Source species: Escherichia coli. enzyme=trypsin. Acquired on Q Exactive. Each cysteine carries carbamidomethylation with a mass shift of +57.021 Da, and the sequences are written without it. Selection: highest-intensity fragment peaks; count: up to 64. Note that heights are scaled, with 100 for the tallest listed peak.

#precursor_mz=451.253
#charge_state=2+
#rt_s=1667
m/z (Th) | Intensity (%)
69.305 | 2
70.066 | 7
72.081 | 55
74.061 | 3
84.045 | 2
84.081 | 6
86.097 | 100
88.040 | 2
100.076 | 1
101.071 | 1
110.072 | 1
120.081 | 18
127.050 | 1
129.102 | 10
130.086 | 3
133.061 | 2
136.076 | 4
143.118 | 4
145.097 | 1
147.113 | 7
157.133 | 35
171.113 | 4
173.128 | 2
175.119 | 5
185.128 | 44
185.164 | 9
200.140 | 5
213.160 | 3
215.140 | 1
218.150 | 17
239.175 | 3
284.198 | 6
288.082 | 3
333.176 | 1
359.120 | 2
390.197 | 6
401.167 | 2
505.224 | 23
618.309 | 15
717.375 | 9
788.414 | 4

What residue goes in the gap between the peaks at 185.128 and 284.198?
The step is 99.070; valine (V) has residue mass 99.068 and matches it.

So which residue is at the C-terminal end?
Lysine [K].

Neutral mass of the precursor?
M = (m/z − 1.00728) × 2 = 900.491 Da.

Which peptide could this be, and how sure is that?
1. LAVLN[+0.9840]GDAK	0.99

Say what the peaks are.
72.081 = imm(V), 84.081 = imm(K-17), 86.097 = imm(L/I), 88.040 = imm(D), 129.102 = y1-18, 130.086 = y1-17, 143.118 = AV-28 internal, 147.113 = y1, 157.133 = a2, 171.113 = AV internal, 185.128 = b2, 185.164 = VL-28 internal, 200.140 = y2-18, 213.160 = VL internal, 218.150 = y2, 284.198 = b3, 288.082 = N[+0.9840]GD internal, 333.176 = y3, 359.120 = N[+0.9840]GDA internal, 390.197 = y4, 401.167 = LN[+0.9840]GD internal, 505.224 = y5, 618.309 = y6, 717.375 = y7, 788.414 = y8

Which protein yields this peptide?
Large ribosomal RNA subunit accumulation protein YceD (yceD, P0AB30), residues 58 to 66.

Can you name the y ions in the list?
y1, y2, y3, y4, y5, y6, y7 and y8.

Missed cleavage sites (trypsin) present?
No.